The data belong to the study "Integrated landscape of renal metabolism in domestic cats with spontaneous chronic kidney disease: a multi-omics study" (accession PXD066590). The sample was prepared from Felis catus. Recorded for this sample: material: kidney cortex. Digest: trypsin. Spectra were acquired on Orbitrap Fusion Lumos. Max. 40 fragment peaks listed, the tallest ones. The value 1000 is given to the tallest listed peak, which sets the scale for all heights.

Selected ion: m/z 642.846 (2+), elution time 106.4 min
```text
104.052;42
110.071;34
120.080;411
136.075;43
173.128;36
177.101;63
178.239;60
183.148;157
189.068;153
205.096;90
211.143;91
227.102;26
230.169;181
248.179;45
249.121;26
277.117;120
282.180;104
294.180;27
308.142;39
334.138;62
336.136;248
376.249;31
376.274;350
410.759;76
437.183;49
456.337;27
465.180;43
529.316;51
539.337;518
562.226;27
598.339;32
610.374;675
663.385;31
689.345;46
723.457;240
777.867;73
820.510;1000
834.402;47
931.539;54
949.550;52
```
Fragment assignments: 376.274 is y1 | 539.337 is y2 | 610.374 is y3 | 723.457 is y4 | 820.510 is y5 | 410.759 is y5^2+ | 949.550 is y6 | 189.068 is b2 | 336.136 is b3 | 465.180 is b4 | 562.226 is b5 | 931.539 is y6-H2O | 308.142 is a3 | 437.183 is a4 | 177.101 is int(GF-CO) | 183.148 is int(PL-CO) | 205.096 is int(GF) | 211.143 is int(PL) | 227.102 is int(EP) | 249.121 is int(FE-CO) | 277.117 is int(FE) | 282.180 is int(PLA) | 334.138 is int(GFE) | 104.052 is immonium M | 120.080 is immonium F | 136.075 is immonium Y | 230.169 is cleaved tag
Call: MGFEPLAYK(tmt)
Confidence in the match: very high, 99%
Mods: a TMT 6/10/11-plex tag on K9
Theoretical neutral mass: 1283.6787 Da
From protein: 4-hydroxyphenylpyruvate dioxygenase (HPD, A0ABI7Z1G3)
Organism: Felis catus
Order not shown by the fragments: M1-G2